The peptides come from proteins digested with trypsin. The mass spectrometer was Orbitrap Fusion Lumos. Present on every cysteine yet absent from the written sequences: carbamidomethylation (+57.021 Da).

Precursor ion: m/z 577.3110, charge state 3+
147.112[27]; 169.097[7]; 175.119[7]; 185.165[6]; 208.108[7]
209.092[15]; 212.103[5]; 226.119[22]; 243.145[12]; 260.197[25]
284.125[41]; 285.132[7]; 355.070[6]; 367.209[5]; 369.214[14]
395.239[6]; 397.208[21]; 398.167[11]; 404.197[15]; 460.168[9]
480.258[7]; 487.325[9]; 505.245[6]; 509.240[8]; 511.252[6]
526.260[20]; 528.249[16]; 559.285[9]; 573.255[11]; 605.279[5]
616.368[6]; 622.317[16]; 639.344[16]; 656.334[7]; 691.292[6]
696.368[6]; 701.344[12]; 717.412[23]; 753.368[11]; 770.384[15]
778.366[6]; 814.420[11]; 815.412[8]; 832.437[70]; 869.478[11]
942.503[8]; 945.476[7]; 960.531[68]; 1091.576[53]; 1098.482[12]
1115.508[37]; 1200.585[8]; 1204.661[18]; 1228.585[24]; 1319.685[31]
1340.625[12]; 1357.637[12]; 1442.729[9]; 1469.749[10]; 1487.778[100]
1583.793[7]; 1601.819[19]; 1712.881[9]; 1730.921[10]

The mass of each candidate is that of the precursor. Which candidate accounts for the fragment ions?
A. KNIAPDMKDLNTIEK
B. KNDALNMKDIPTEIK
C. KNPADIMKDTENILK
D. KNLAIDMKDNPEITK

Option C: KNPADIMKDTENILK. Matched b and y ions stand at 11 for A, 7 for B, 18 for C and 5 for D.

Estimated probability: 0.99
Ions assigned:
147.112: y1
169.097: internal-PA
212.103: internal-NP
226.119: b2-NH3
243.145: b2
260.197: y2
284.125: internal-PAD
397.208: internal-PADI
398.167: internal-NPAD
460.168: internal-DTEN
487.325: y4
509.240: b5-NH3
526.260: b5
528.249: internal-PADIM
616.368: y5
622.317: b6-NH3
639.344: b6
717.412: y6
770.384: b7
815.412: y7-NH3
832.437: y7
960.531: y8
1091.576: y9
1204.661: y10
1319.685: y11
1340.625: b12-NH3
1357.637: b12
1487.778: y13
1583.793: b14
1601.819: y14